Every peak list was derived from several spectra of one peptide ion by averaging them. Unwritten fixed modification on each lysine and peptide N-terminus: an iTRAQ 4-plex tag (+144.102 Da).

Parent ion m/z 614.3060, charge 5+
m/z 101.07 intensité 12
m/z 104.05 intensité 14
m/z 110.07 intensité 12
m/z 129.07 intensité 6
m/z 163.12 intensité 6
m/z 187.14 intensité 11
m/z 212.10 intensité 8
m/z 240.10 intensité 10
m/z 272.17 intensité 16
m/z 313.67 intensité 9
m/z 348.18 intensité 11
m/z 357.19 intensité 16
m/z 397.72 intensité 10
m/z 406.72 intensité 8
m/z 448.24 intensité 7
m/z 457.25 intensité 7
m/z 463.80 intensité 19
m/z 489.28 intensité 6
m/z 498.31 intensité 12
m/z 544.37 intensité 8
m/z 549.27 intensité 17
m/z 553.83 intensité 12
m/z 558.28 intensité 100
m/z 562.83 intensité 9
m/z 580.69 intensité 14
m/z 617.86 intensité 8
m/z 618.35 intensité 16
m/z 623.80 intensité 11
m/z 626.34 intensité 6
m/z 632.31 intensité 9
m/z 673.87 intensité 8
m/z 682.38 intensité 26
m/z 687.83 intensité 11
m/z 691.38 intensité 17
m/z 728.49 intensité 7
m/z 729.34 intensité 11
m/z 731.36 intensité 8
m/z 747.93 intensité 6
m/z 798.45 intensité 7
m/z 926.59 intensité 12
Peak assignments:
272.17: y2
544.37: y3
728.49: y5
926.59: y7
463.80: y7²⁺
489.28: b4
626.34: b5
313.67: b5²⁺
357.19: b6²⁺
406.72: b7²⁺
457.25: b8²⁺
558.28: b10²⁺
623.80: b11²⁺
687.83: b12²⁺
498.31: y8-H3PO4²⁺
562.83: y9-H3PO4²⁺
691.38: y11-H3PO4²⁺
731.36: y11-H2O²⁺
747.93: y12-H3PO4²⁺
798.45: y13-H3PO4²⁺
348.18: b6-H2O²⁺
397.72: b7-H2O²⁺
448.24: b8-H2O²⁺
549.27: b10-H2O²⁺
729.34: b13-H2O²⁺
101.07: Q immonium
104.05: M immonium
110.07: H immonium
ID: SGISHSVTSDMQTIEQES[Phospho]PTLAKPR
ID confidence: firm
Chemical formula: C120[13C]6H212N35[15N]2O47PS
Calculated monoisotopic mass: 3066.4937 Da
Bonds covered: 12 of 24

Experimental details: Species sampled: Mus musculus. MS/MS fragmentation: HCD.